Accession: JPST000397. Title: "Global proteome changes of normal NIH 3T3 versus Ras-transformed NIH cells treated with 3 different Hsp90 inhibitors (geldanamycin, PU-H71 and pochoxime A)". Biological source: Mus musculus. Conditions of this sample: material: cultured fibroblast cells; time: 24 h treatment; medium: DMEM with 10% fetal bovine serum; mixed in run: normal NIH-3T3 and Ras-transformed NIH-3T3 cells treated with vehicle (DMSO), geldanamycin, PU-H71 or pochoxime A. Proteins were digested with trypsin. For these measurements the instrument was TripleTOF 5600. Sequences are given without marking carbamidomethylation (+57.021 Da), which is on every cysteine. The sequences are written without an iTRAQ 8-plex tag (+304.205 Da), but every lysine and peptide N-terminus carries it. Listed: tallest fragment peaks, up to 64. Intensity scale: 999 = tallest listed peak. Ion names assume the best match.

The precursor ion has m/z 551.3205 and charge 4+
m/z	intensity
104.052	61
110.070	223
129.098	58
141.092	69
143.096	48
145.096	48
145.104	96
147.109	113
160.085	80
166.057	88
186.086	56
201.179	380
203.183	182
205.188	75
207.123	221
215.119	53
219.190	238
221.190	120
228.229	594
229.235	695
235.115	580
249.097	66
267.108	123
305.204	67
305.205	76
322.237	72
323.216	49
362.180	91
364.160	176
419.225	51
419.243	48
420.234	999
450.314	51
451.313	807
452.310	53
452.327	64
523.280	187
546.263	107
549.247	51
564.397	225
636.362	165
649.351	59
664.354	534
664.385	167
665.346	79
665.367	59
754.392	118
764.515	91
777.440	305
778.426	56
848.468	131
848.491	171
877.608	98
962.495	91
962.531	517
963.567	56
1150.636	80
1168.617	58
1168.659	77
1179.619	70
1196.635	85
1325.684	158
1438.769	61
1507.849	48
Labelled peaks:
451.313  y1
564.397  y2
764.515  y4
877.608  y5
420.234  b1
664.354  b3
777.440  b4
848.491  b5
962.531  b6
1196.635  b8
1325.684  b9
1438.769  b10
1179.619  b8-NH3
754.392  b11-H2O²⁺
523.280  a2
636.362  a3
186.086  internal-AN
249.097  internal-HE-H2O
267.108  internal-HE
364.160  internal-PHE
104.052  M immonium
110.070  H immonium
Call: DMLLANPHELSLLK
How sure: very high
Elemental formula: C85[13C]14H168N24[15N]2O27S; Monoisotopic mass: 2201.2703 Da; Intensity explained: 49%; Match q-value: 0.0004; Source protein: Protein DDI1 homolog 2 (Ddi2, A2ADY9); Protein's organism: Mus musculus; Residues the ladder does not order: M2-L3, P7-H8, S11-L12